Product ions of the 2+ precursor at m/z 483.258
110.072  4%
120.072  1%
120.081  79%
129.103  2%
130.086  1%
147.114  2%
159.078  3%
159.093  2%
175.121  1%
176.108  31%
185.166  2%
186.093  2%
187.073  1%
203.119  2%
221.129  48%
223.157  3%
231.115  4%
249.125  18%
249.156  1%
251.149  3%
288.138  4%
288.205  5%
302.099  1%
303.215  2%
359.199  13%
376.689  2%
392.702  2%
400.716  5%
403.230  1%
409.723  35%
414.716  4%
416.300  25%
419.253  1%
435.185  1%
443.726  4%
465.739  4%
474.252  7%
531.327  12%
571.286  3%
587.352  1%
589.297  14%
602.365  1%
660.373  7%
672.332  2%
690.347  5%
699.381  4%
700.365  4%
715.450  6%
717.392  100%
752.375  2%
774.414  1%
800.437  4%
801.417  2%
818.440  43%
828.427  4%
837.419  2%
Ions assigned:
  120.081 Imm-F
  129.103 y1-18
  130.086 y1-17
  147.114 y1
  159.078 TG internal
  187.073 GE internal
  221.129 a2
  231.115 b2-18
  249.125 b2
  288.138 b3-18
  302.099 GED internal
  303.215 y2
  359.199 y6^2
  400.716 y7-18^2
  409.723 y7^2
  416.300 y3
  435.185 b4
  474.252 prec-18^2
  531.327 y4
  660.373 y5
  699.381 y6-18
  700.365 y6-17
  717.392 y6
  800.437 y7-18
  801.417 y7-17
  818.440 y7
First choice: FTGEDLRK (0.99)
Monoisotopic mass: 964.4978 Da | Intensity explained: 79% | Neutral mass: 964.501 Da

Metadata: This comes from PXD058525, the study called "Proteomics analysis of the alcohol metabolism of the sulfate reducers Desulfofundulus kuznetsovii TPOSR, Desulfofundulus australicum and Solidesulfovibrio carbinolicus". Recorded for this sample: material: cells; genotype: wild type; treatment: electron donor: methanol; dose: 20 mM; medium: sulfate basal medium with cobalt and vitamin B12; time: mid-exponential phase. Digest: trypsin. Spectra were recorded on Orbitrap Exploris 480 using HCD fragmentation.